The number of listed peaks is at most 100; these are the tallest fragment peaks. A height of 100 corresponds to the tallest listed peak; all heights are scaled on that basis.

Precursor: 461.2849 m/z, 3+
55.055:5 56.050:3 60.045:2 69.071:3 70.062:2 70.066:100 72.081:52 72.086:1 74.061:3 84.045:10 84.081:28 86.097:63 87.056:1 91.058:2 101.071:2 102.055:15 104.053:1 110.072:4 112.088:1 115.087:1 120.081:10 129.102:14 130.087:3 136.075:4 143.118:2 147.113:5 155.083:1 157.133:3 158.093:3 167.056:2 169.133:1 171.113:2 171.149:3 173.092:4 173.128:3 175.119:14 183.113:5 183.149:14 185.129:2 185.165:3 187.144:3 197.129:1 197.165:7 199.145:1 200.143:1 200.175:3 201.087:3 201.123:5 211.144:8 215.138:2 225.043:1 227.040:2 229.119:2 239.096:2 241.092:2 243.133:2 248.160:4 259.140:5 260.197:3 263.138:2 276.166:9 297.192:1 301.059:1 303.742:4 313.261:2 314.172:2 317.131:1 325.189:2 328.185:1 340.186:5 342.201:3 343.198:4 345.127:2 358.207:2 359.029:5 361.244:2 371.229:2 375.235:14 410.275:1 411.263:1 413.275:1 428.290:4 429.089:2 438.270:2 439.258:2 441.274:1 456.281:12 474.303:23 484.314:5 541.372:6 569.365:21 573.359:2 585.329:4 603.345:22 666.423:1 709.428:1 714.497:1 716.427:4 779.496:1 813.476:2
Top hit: KVDIIPLEVVTR
How sure: 0.99
PTMs: none
Molecular formula: C63H112N16O18
Precursor error: -0.9 ppm
Backbone bonds with an ion: 9 of 11
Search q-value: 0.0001
From protein: Phosphoribosylaminoimidazole-succinocarboxamide synthase (purC, A0A3F3H524)
Protein positions: 95-106
Species: Fructobacillus tropaeoli
Fragment ions: immonium P at 70.07 | immonium V at 72.08 | immonium T at 74.06 | immonium E-H2O at 84.05 | immonium K-NH3 at 84.08 | immonium L/I at 86.10 | immonium E at 102.06 | immonium R-NH3 at 112.09 | y_1-NH3 at 158.09 | int. VV-CO at 171.15 | int. VT-CO at 173.13 | y_1 at 175.12 | int. VT-H2O at 183.11 | int. VV at 199.15 | a_2 at 200.18 | int. VT at 201.12 | b_2-NH3 at 211.14 | int. LE-CO at 215.14 | int. DI at 229.12 | int. LE at 243.13 | y_2-NH3 at 259.14 | y_2 at 276.17 | b_3-H2O at 325.19 | int. VDI at 328.19 | int. PLE at 340.19 | int. DII at 342.20 | b_3 at 343.20 | y_3-NH3 at 358.21 | y_3 at 375.24 | b_4-H2O at 438.27 | b_4-NH3 at 439.26 | b_4 at 456.28 | y_4 at 474.30 | a_5 at 541.37 | b_5 at 569.37 | y_5-H2O at 585.33 | y_5 at 603.35 | b_6 at 666.42 | y_6 at 716.43 | b_7 at 779.50 | y_7 at 813.48

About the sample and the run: This one is from Fructobacillus tropaeoli. The study examines how the lactic acid bacterium Fructobacillus tropaeoli CRL 2034 makes selenoproteins. Cells were grown with 0 or 5 ppm selenium, and their cell-free extracts were separated by size-exclusion chromatography with selenium detection by ICP-MS. The main selenium peak was then digested and analysed by shotgun proteomics. Sample conditions: strain: CRL 2034; material: cell-free extract; medium: MRSf; time: 24 h growth; extract: size-exclusion chromatography selenium peak fraction, trypsin digest. For digestion, trypsin was used. Which instrument and fragmentation? Q Exactive HF and HCD.